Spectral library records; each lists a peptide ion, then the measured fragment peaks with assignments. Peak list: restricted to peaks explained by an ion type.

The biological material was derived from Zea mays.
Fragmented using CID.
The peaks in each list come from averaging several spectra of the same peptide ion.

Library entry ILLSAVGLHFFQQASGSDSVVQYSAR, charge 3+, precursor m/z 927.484
    peak(199.176, 0.212) [a2]
    peak(496.245, 0.348) [y4]
    peak(498.317, 0.206) [b5]
    peak(597.385, 0.309) [b6]
    peak(624.301, 0.645) [y5]
    peak(723.369, 1.000) [y6]
    peak(727.904, 0.292) [b13(2+)]
    peak(728.404, 0.328) [b13(2+)+i]
    peak(763.418, 0.202) [b14(2+)]
    peak(763.919, 0.321) [b14(2+)+i]
    peak(822.435, 0.309) [y7]
    peak(909.471, 0.443) [y8]
    peak(970.984, 0.142) [b19-H2O(2+)]
    peak(1024.493, 0.417) [y9]
    peak(1092.510, 0.294) [y20(2+)]
    peak(1111.521, 0.281) [y10]
    peak(1168.543, 0.481) [y11]
    peak(1221.080, 0.321) [y23(2+)]
    peak(1255.579, 0.428) [y12]
    peak(1277.618, 0.381) [y24(2+)]
Estimated confidence: 0.99

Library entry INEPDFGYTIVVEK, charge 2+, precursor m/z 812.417
    peak(228.129, 0.325) [b2]
    peak(276.152, 0.061) [y2]
    peak(340.149, 0.064) [b3-NH3]
    peak(342.127, 0.072) [internal EPD]
    peak(357.170, 0.606) [b3]
    peak(375.214, 0.306) [y3]
    peak(474.282, 0.199) [y4]
    peak(587.365, 0.102) [y5]
    peak(634.321, 0.673) [y11(2+)]
    peak(688.414, 0.272) [y6]
    peak(690.336, 0.094) [y12-NH3(2+)]
    peak(698.847, 0.377) [y12(2+)]
    peak(699.292, 0.097) [b6-NH3]
    peak(746.867, 0.153) [y13-H2O(2+)]
    peak(755.866, 0.231) [y13(2+)]
    peak(773.343, 0.096) [b7]
    peak(803.397, 0.165) [prec-H2O(2+)]
    peak(803.885, 0.146) [prec-NH3(2+)]
    peak(851.483, 0.212) [y7]
    peak(908.500, 0.709) [y8]
    peak(936.397, 0.066) [b8]
    peak(1055.560, 0.199) [y9]
    peak(1150.533, 0.108) [b10]
    peak(1170.589, 0.248) [y10]
    peak(1171.610, 0.110) [y10+i]
    peak(1250.635, 0.112) [y11-NH3]
    peak(1251.622, 0.110) [y11-NH3+i]
    peak(1267.639, 1.000) [y11]
    peak(1396.674, 0.138) [y12]
Estimated confidence: 0.99

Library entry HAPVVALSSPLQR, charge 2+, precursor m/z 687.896
    peak(209.098, 0.101) [b2]
    peak(405.218, 0.159) [b4]
    peak(504.282, 0.158) [b5]
    peak(513.301, 0.091) [y4]
    peak(526.317, 0.073) [y10-H2O(2+)]
    peak(575.313, 0.074) [b6]
    peak(583.836, 0.275) [y11(2+)]
    peak(600.338, 0.074) [y5]
    peak(679.375, 0.066) [prec-NH3(2+)]
    peak(800.453, 0.135) [y7]
    peak(871.484, 0.362) [y8]
    peak(970.559, 0.143) [y9]
    peak(1148.673, 0.065) [y11-H2O]
    peak(1166.674, 1.000) [y11]
Estimated confidence: 0.99

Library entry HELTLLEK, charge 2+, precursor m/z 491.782
    peak(258.137, 0.037) [y2-H2O]
    peak(267.105, 0.129) [b2]
    peak(344.180, 0.103) [internal ELT]
    peak(356.212, 0.074) [internal LLE]
    peak(380.183, 0.109) [b3]
    peak(389.234, 0.076) [y3]
    peak(441.294, 0.107) [internal LTLL]
    peak(463.219, 0.435) [b4-H2O]
    peak(481.232, 0.655) [b4]
    peak(502.315, 0.067) [y4]
    peak(566.318, 0.515) [a5]
    peak(576.304, 0.698) [b5-H2O]
    peak(594.315, 1.000) [b5]
    peak(603.367, 0.063) [y5]
    peak(679.401, 0.206) [a6]
    peak(689.391, 0.145) [b6-H2O]
    peak(690.385, 0.112) [b6-H2O+i]
    peak(698.434, 0.114) [y6-H2O]
    peak(707.396, 0.493) [b6]
    peak(716.443, 0.520) [y6]
    peak(808.444, 0.084) [a7]
    peak(836.441, 0.184) [b7]
    peak(845.482, 0.561) [y7]
Estimated confidence: 0.99